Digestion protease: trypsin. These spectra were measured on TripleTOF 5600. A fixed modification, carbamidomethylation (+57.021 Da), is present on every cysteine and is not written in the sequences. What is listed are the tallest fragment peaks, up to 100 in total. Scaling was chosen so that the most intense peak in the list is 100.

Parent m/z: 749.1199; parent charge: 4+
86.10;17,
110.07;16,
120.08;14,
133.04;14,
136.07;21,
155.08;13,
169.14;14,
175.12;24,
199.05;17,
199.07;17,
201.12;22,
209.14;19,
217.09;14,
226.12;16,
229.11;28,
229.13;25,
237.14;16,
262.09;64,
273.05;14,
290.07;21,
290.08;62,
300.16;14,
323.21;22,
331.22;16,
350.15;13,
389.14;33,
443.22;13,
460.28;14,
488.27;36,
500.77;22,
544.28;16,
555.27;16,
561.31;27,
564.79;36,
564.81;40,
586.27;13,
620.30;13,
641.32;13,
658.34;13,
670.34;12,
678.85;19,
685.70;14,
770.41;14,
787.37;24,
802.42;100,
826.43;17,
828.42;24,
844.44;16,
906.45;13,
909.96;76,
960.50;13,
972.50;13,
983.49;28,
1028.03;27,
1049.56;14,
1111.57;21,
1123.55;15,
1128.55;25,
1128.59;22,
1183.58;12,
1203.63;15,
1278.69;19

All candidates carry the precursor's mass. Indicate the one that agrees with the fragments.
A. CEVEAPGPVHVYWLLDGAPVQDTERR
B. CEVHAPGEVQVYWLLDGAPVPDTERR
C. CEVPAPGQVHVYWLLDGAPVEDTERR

A, peptide CEVEAPGPVHVYWLLDGAPVQDTERR. Number of matched b and y ions: 15 for A, 6 for B and 6 for C.

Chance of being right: 99%
Ions assigned: 86.10 (imm(L/I)); 110.07 (imm(H)); 133.04 (a1); 136.07 (imm(Y)); 155.08 (PG internal); 175.12 (y1); 209.14 (VH-28 internal); 226.12 (y5(3+)); 237.14 (VH internal); 262.09 (a2); 290.08 (b2); 331.22 (y2); 389.14 (b3); 443.22 (y7-18(2+)); 488.27 (PGPVH internal); 500.77 (y8(2+)); 544.28 (y4-17); 561.31 (y4); 564.79 (y10(2+)); 670.34 (y12-17(2+)); 678.85 (y12(2+)); 685.70 (y17(3+)); 787.37 (y6-17); 802.42 (y21(3+)); 828.42 (y14(2+)); 909.96 (y15(2+)); 983.49 (y8-17); 1028.03 (y17(2+)); 1128.59 (y10)